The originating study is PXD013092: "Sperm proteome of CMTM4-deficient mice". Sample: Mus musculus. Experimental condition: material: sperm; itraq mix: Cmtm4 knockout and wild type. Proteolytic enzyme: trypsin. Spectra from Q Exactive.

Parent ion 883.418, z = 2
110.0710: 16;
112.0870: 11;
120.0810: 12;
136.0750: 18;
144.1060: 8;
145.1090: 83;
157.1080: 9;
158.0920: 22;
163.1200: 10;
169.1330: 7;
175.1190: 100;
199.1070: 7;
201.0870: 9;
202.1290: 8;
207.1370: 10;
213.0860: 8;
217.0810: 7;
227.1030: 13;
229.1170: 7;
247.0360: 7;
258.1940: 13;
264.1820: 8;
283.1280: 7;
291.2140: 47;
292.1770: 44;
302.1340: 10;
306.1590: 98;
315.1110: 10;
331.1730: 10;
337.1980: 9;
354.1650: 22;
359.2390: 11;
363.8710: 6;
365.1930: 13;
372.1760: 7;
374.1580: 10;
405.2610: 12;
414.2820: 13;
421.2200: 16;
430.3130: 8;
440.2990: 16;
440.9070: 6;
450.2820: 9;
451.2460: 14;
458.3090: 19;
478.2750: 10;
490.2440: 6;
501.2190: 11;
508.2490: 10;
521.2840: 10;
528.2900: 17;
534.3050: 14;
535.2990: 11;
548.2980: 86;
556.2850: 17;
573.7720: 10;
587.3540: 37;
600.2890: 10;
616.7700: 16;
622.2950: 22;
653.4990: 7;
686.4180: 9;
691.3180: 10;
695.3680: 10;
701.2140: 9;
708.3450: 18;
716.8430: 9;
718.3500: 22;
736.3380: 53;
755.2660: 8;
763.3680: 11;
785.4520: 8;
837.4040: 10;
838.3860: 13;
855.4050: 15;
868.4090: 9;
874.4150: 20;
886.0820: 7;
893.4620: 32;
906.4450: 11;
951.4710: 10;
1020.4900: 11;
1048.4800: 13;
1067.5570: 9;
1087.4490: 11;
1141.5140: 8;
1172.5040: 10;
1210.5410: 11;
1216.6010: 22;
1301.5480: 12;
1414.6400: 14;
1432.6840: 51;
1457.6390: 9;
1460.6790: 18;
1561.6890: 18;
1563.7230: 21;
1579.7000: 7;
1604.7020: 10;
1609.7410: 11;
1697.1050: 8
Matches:
- [iTRAQ4plex]-FIEQSYNPVSEMR with a sodium ion in place of a proton (+21.982 Da) (unlocalised) 90%
Protein match: Sodium/potassium-transporting ATPase subunit alpha-4 (Atp1a4, Q9WV27) | Protein positions: 470-482 | Protein's organism: Mus musculus | Measured neutral mass: 1764.821 Da
Matched peaks: 112.09 R-NH3 immonium | 120.08 F immonium | 136.08 Y immonium | 145.11 tag ion | 157.11 y1-H2O | 158.09 y1-NH3 | 175.12 y1 | 264.18 a1 | 292.18 b1 | 306.16 y2 | 405.26 b2 | 528.29 a3 | 556.29 b3 | 718.35 y6 | 874.42 precursor-H2O++ | 1020.49 a7 | 1048.48 b7 | 1210.54 y10 | 1432.68 a11 | 1457.64 y12-NH3 | 1460.68 b11